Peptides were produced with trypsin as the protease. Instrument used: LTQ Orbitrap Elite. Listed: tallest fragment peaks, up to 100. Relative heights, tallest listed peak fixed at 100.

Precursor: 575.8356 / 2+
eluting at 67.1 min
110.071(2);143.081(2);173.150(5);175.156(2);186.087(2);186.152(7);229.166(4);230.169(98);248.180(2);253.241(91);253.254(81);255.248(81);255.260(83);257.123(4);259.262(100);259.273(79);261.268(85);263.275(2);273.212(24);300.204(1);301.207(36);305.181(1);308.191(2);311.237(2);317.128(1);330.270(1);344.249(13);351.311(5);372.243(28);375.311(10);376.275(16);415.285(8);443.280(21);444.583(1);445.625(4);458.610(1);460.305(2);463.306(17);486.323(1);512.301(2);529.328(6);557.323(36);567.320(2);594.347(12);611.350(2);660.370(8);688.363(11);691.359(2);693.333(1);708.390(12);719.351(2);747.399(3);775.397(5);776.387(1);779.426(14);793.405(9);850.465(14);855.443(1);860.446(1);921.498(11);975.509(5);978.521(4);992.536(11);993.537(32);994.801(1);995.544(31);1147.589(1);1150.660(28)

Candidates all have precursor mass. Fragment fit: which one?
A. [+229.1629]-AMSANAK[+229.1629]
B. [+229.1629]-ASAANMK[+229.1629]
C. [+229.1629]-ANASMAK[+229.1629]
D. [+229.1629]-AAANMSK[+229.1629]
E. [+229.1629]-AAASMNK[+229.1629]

D; [+229.1629]-AAANMSK[+229.1629].

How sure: 99%
Ion assignments:
230.169,cleaved tag
257.123,int(AAN)
273.212,a1
301.207,b1
317.128,int(ANM)
344.249,a2
372.243,b2
376.275,y1
415.285,a3
443.280,b3
463.306,y2
529.328,a4
557.323,b4
567.320,precursor-NH3^2
594.347,y3
660.370,a5
688.363,b5
691.359,y4-NH3
708.390,y4
747.399,a6
775.397,b6
779.426,y5
850.465,y6
1150.660,precursor